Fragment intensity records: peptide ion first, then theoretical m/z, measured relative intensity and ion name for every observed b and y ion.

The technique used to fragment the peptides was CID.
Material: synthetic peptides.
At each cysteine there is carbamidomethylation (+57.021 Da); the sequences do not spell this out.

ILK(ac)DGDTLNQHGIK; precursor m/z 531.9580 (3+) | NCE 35
199.14 <8> "b3(2+)"
227.18 <5> "b2"
317.22 <1> "y3"
397.28 <7> "b3"
454.28 <1> "y4"
455.76 <15> "y8(2+)"
506.77 <1> "b9(2+)"
512.31 <2> "b4"
513.27 <2> "y9(2+)"
541.78 <4> "y10(2+)"
582.34 <1> "y5"
599.30 <24> "y11(2+)"
667.84 <1> "b12(2+)"
684.36 <100> "b6"
696.38 <6> "y6"
724.38 <1> "b13(2+)"
740.89 <24> "y13(2+)"
785.40 <2> "b7"
910.51 <1> "y8"

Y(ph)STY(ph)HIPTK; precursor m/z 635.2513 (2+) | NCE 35
229.65 <3> "y4(2+)"
248.16 <6> "y2"
298.18 <1> "y5(2+)"
331.07 <5> "b2"
345.21 <76> "y3"
406.61 <1> "b5(2+)"
419.70 <1> "y6(2+)"
432.12 <7> "b3"
458.30 <14> "y4"
463.15 <2> "b6(2+)"
470.22 <28> "y7(2+)"
511.67 <3> "b7(2+)"
513.74 <18> "y8(2+)"
562.20 <6> "b8(2+)"
595.36 <56> "y5"
675.15 <2> "b4"
812.21 <26> "b5"
838.39 <17> "y6"
925.29 <100> "b6"
939.43 <7> "y7"
1022.34 <4> "b7"
1026.47 <4> "y8"
1123.39 <8> "b8"

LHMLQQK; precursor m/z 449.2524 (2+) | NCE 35
147.11 <2> "y1"
251.15 <60> "b2"
258.66 <2> "y4(2+)"
275.17 <3> "y2"
376.20 <2> "b6(2+)"
382.19 <16> "b3"
392.71 <67> "y6(2+)"
403.23 <5> "y3"
495.27 <4> "b4"
516.31 <17> "y4"
623.33 <6> "b5"
647.35 <100> "y5"
751.39 <8> "b6"
784.41 <2> "y6"

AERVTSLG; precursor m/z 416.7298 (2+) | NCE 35
189.12 <9> "y2"
201.09 <12> "b2"
276.16 <7> "y3"
322.67 <2> "b6(2+)"
357.19 <10> "b3"
377.20 <4> "y4"
379.21 <100> "b7(2+)"
456.26 <6> "b4"
476.27 <3> "y5"
557.30 <24> "b5"
632.37 <5> "y6"
644.34 <26> "b6"
757.42 <3> "b7"

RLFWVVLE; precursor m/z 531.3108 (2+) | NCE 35
261.14 <43> "y2"
360.21 <26> "y3"
401.24 <11> "b6(2+)"
417.26 <5> "b3"
457.78 <100> "b7(2+)"
459.28 <9> "y4"
603.34 <5> "b4"
645.36 <3> "y5"
702.41 <28> "b5"
792.43 <2> "y6"
801.48 <62> "b6"
905.51 <2> "y7"
914.56 <50> "b7"

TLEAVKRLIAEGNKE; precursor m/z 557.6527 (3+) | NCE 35
215.14 <9> "b2"
276.16 <2> "y2"
344.18 <3> "b3"
390.20 <1> "y3"
399.75 <2> "b7(2+)"
415.22 <3> "b4"
447.22 <5> "y4"
456.29 <3> "b8(2+)"
512.83 <6> "b9(2+)"
514.29 <10> "b5"
515.29 <15> "y9(2+)"
548.35 <2> "b10(2+)"
576.26 <3> "y5"
579.34 <11> "y10(2+)"
612.87 <5> "b11(2+)"
628.87 <13> "y11(2+)"
641.38 <3> "b12(2+)"
642.38 <2> "b6"
647.30 <22> "y6"
664.39 <36> "y12(2+)"
698.40 <13> "b13(2+)"
728.91 <100> "y13(2+)"
760.38 <3> "y7"
762.45 <41> "b14(2+)"
785.45 <4> "y14(2+)"
873.47 <2> "y8"
1024.65 <1> "b9"

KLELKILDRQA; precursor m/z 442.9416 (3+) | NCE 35
242.19 <4> "b2"
242.66 <3> "b4(2+)"
301.67 <5> "y5(2+)"
358.21 <24> "y6(2+)"
363.25 <9> "b6(2+)"
371.23 <7> "b3"
374.21 <14> "y3"
419.79 <12> "b7(2+)"
422.26 <6> "y7(2+)"
477.31 <5> "b8(2+)"
478.80 <41> "y8(2+)"
484.31 <10> "b4"
489.24 <48> "y4"
543.32 <31> "y9(2+)"
555.36 <4> "b9(2+)"
599.86 <100> "y10(2+)"
602.33 <70> "y5"
612.41 <24> "b5"
619.39 <2> "b10(2+)"
715.41 <19> "y6"
725.49 <3> "b6"
843.50 <1> "y7"

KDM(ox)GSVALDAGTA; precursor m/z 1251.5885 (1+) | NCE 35
535.22 <2> "b5"
547.27 <1> "y6"
618.31 <2> "y7"
634.29 <10> "b6"
705.32 <10> "b7"
717.38 <1> "y8"
818.41 <28> "b8"
861.43 <2> "y10"
933.43 <100> "b9"
1004.47 <29> "b10"
1008.47 <7> "y11"
1061.49 <16> "b11"
1123.49 <4> "y12"
1162.54 <33> "b12"

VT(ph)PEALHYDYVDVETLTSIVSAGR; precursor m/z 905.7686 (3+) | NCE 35
281.09 <2> "b2"
301.68 <1> "y6(2+)"
303.18 <13> "y3"
345.20 <5> "y7(2+)"
378.14 <3> "b3"
390.21 <35> "y4"
452.27 <5> "y9(2+)"
489.28 <68> "y5"
496.22 <6> "b8(2+)"
502.79 <6> "y10(2+)"
507.19 <5> "b4"
553.73 <3> "b9(2+)"
567.31 <5> "y11(2+)"
578.22 <5> "b5"
602.36 <47> "y6"
616.85 <5> "y12(2+)"
635.26 <11> "b10(2+)"
674.36 <7> "y13(2+)"
684.80 <13> "b11(2+)"
689.39 <80> "y7"
691.31 <9> "b6"
723.89 <7> "y14(2+)"
742.31 <34> "b12(2+)"
790.44 <100> "y8"
791.84 <61> "b13(2+)"
805.43 <12> "y15(2+)"
828.37 <20> "b7"
862.94 <20> "y16(2+)"
944.47 <6> "y17(2+)"
963.43 <26> "b16(2+)"
991.43 <8> "b8"
1004.57 <52> "y10"
1013.00 <9> "y18(2+)"
1013.96 <24> "b17(2+)"
1057.47 <20> "b18(2+)"
1069.54 <7> "y19(2+)"
1105.06 <51> "y20(2+)"
1106.46 <22> "b9"
1114.01 <30> "b19(2+)"
1133.62 <15> "y11"
1163.55 <32> "b20(2+)"
1169.58 <4> "y21(2+)"
1207.06 <9> "b21(2+)"
1218.11 <5> "y22(2+)"
1232.68 <7> "y12"
1242.58 <18> "b22(2+)"
1269.52 <9> "b10"
1271.09 <9> "b23(2+)"
1308.62 <5> "y23(2+)"
1347.71 <6> "y13"
1368.59 <9> "b11"
1483.61 <4> "b12"
1582.68 <3> "b13"
1711.73 <1> "b14"